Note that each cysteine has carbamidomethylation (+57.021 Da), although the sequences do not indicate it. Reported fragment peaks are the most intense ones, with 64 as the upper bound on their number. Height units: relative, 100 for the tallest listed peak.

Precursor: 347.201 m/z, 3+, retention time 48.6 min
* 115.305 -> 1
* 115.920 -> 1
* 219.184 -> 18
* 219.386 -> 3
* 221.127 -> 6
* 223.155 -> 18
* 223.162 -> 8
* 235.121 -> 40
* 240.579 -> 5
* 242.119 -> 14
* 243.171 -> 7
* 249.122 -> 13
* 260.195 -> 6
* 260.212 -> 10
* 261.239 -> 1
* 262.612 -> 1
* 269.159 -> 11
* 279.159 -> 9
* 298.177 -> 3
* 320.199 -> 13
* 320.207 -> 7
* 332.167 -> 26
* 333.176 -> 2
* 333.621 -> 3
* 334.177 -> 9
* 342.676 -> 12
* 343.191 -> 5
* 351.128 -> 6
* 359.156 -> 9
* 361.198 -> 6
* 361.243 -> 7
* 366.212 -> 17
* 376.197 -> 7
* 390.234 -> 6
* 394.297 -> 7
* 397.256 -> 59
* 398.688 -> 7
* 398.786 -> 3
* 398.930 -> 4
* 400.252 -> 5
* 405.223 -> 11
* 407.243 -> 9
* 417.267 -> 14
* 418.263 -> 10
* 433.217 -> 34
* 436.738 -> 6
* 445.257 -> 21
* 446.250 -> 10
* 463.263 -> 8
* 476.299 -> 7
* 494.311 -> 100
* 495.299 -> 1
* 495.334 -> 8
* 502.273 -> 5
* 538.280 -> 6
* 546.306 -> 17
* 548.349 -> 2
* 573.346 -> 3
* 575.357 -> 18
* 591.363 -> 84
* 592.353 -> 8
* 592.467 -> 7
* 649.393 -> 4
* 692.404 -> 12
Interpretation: TFVTPPHIK (99%)
Modifications: none | Molecular formula: C50H78N12O12 | Bond coverage: 6 of 8 | Observed mass: 1038.581 Da
Peak identities:
* 115.305 -> 1 ?
* 115.920 -> 1 ?
* 219.184 -> 18 ?
* 219.386 -> 3 ?
* 221.127 -> 6 a2
* 223.155 -> 18 ?
* 223.162 -> 8 ?
* 235.121 -> 40 ?
* 240.579 -> 5 ?
* 242.119 -> 14 ?
* 243.171 -> 7 y2-NH3
* 249.122 -> 13 b2
* 260.195 -> 6 y2
* 260.212 -> 10 ?
* 261.239 -> 1 ?
* 262.612 -> 1 ?
* 269.159 -> 11 ?
* 279.159 -> 9 ?
* 298.177 -> 3 internal-VTP
* 320.199 -> 13 a3
* 320.207 -> 7 ?
* 332.167 -> 26 ?
* 333.176 -> 2 ?
* 333.621 -> 3 ?
* 334.177 -> 9 ?
* 342.676 -> 12 ?
* 343.191 -> 5 ?
* 351.128 -> 6 ?
* 359.156 -> 9 ?
* 361.198 -> 6 ?
* 361.243 -> 7 ?
* 366.212 -> 17 ?
* 376.197 -> 7 ?
* 390.234 -> 6 ?
* 394.297 -> 7 ?
* 397.256 -> 59 y3
* 398.688 -> 7 ?
* 398.786 -> 3 ?
* 398.930 -> 4 ?
* 400.252 -> 5 ?
* 405.223 -> 11 ?
* 407.243 -> 9 ?
* 417.267 -> 14 ?
* 418.263 -> 10 ?
* 433.217 -> 34 internal-TPPH
* 436.738 -> 6 ?
* 445.257 -> 21 internal-PPHI
* 446.250 -> 10 ?
* 463.263 -> 8 ?
* 476.299 -> 7 y4-H2O
* 494.311 -> 100 y4
* 495.299 -> 1 ?
* 495.334 -> 8 ?
* 502.273 -> 5 ?
* 538.280 -> 6 ?
* 546.306 -> 17 ?
* 548.349 -> 2 ?
* 573.346 -> 3 ?
* 575.357 -> 18 ?
* 591.363 -> 84 y5
* 592.353 -> 8 ?
* 592.467 -> 7 ?
* 649.393 -> 4 ?
* 692.404 -> 12 y6

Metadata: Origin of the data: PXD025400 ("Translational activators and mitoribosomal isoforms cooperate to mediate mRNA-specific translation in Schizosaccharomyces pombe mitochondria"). The sample analysed here came from Schizosaccharomyces pombe 927. Protease used: trypsin. Instrument of acquisition: timsTOF Pro.